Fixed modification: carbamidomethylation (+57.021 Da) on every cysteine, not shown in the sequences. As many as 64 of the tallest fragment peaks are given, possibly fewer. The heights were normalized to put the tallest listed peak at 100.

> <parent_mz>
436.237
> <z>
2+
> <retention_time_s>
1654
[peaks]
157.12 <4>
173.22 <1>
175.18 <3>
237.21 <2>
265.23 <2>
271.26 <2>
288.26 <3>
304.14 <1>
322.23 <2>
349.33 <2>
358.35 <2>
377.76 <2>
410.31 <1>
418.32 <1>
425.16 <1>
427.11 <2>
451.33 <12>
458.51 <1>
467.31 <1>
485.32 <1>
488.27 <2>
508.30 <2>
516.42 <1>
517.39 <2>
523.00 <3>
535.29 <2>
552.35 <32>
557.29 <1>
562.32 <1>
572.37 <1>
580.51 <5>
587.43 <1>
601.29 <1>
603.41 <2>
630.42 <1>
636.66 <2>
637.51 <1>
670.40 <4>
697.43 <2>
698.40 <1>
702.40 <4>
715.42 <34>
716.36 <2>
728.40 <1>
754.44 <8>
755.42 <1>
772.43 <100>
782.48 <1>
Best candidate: VGYTYLR 0.99
Elemental formula: C41H62N10O11
Share of listed intensity explained: 74%
Backbone bonds with an ion: 6 of 6
Precursor neutral mass: 870.459 Da
Order not shown by the fragments: none
Fragment annotation: 175.18 is y1, 288.26 is y2, 451.33 is y3, 552.35 is y4, 715.42 is y5, 772.43 is y6, 754.44 is y6-H2O, 377.76 is y6-H2O^2+, 716.36 is y5 isotope

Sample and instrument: Sample conditions: run type: fraction series; organism: Candidatus Nanohaloarchaeum antarcticus with Halorubrum lacusprofundi (enrichment co-culture); material: cells (whole cell protein extract); extract: SDS-PAGE gel slice, in-gel trypsin digest; fraction: gel slice 95-175 kDa. Proteins were digested with trypsin. Note that the instrument was Orbitrap Fusion Lumos. Fragments were measured at unit resolution, so match them within 0.5 m/z.